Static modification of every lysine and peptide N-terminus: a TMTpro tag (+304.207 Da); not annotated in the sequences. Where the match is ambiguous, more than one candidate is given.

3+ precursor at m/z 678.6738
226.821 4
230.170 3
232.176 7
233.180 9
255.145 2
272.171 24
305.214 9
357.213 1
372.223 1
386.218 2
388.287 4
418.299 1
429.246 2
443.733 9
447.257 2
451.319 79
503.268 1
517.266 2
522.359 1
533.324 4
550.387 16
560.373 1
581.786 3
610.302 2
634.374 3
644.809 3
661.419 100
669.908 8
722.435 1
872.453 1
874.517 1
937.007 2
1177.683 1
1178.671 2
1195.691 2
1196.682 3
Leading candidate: IDTHDFEGSIEVDPR (high)
Modifications: only the fixed ones
Formula: C82[13C]7H137N21[15N]2O31
Theoretical neutral mass: 2033.0026 Da
Precursor mass error: -1.5 ppm
Share of listed intensity explained: 20%
Bond coverage: 9 of 14
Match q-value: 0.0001
Source protein: Coproporphyrinogen-III oxidase (hemN, Q6MHT5)
Position in protein: 135-149
Taxon: Bdellovibrio bacteriovorus
Precursor neutral mass: 2033.000 Da
Fragment ions: y2+ = 272.171, y8+ = 872.453, b1+ = 418.299, b2+ = 533.324, b3+ = 634.374, b4++ = 386.218, b5++ = 443.733, b6++ = 517.266, b7++ = 581.786, b8++ = 610.302, y2-NH3+ = 255.145, b9-H2O++ = 644.809, whole tag = 305.214

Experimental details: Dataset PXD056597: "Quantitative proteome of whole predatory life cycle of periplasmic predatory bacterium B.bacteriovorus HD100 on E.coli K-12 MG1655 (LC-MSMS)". organism=Bdellovibrio bacteriovorus HD100. Experimental condition: strain: HD100 and K-12 MG1655; material: cell pellet; genotype: wild type; medium: Ca/HEPES buffer. Proteins were digested with trypsin. MS/MS acquired on Orbitrap Fusion Lumos.